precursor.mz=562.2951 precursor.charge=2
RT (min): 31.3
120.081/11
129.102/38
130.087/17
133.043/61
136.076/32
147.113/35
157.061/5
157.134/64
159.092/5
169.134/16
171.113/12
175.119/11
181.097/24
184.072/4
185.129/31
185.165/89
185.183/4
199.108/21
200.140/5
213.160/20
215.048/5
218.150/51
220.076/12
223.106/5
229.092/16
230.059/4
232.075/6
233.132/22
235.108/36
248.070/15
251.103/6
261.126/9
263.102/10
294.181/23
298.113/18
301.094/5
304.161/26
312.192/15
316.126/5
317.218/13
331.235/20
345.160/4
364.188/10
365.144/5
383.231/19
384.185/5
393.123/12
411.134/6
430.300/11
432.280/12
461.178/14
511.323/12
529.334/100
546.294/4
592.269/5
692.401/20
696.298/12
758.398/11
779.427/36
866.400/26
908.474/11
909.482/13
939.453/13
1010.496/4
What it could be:
- LAC(+57.02)SYPTLAK (0.99)
Matched intensity: 53%; Bonds covered: 9 of 9; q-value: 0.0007; Precursor neutral mass: 1122.576 Da
Explained peaks: y1-18 129.102 | y1-17 130.087 | imm C(cam) 133.043 | imm Y 136.076 | y1 147.113 | a2 157.134 | b2 185.129 | y2-18 200.140 | y2 218.150 | int(PTL-18) 294.181 | int(PTL) 312.192 | y3 331.235 | b3 345.160 | int(PTLA) 383.231 | int(C(+57.02)SY-18) 393.123 | int(C(+57.02)SY) 411.134 | y4 432.280 | y5-18 511.323 | y5 529.334 | y6 692.401 | y7 779.427 | y8 939.453 | y9 1010.496

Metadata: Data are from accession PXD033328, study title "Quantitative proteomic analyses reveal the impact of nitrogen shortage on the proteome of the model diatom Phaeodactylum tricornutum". Source organism: Phaeodactylum tricornutum. The study provides a reference proteome of the model diatom Phaeodactylum tricornutum under nitrogen shortage. Cells were grown for 7 days in triplicate flasks in nitrogen-rich (10N10P) or nitrate-free (00N10P) artificial seawater medium, and proteomes were compared by label-free quantitative proteomics. Conditions of this sample: strain: Pt1 CCMP2561; material: cells; time: 7 days. Proteins were digested with trypsin. Acquisition: HCD on Q Exactive HF.